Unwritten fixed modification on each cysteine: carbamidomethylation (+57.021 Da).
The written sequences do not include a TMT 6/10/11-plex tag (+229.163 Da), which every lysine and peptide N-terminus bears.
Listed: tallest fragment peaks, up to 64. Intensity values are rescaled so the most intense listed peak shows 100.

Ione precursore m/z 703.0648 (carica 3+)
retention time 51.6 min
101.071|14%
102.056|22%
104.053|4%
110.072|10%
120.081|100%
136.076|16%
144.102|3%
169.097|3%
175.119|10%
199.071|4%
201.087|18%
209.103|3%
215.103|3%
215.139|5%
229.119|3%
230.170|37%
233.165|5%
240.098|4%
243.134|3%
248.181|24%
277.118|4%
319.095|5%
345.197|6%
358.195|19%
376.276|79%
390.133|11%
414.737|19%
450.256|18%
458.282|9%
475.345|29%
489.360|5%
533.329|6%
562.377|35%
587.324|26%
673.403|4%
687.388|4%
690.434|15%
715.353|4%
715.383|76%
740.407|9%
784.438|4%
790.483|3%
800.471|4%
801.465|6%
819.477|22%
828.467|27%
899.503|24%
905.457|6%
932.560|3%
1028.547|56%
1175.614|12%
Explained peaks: 376.276 -> y1 +K; 475.345 -> y2 +V; 562.377 -> y3 +S; 690.434 -> y4 +Q; 819.477 -> y5 +E; 932.560 -> y6 +L; 345.197 -> b1 +D; 458.282 -> b2 +I; 587.324 -> b3 +E; 715.383 -> b4 +Q; 828.467 -> b5 +I; 899.503 -> b6 +A; 1028.547 -> b7 +E; 1175.614 -> b8 +F; 673.403 -> y4-NH3; 801.465 -> y5-H2O; 687.388 -> a4; 800.471 -> a5; 201.087 -> int. AE; 215.139 -> int. IE-CO; 243.134 -> int. IE; 277.118 -> int. EF; 101.071 -> imm Q; 102.056 -> imm E; 120.081 -> imm F; 230.170 -> tag ion
Sequence: DIEQIAEFLEQSVK (99%)
Matched intensity: 76% | Bond coverage: 13 of 13 | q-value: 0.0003 | Protein's organism: Homo sapiens | Measured neutral mass: 2106.173 Da | Stretches of unproven order: none

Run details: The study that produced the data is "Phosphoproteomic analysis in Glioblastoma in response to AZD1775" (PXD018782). The analysed material came from Homo sapiens. Protease: trypsin. Fragmentation was carried out by HCD.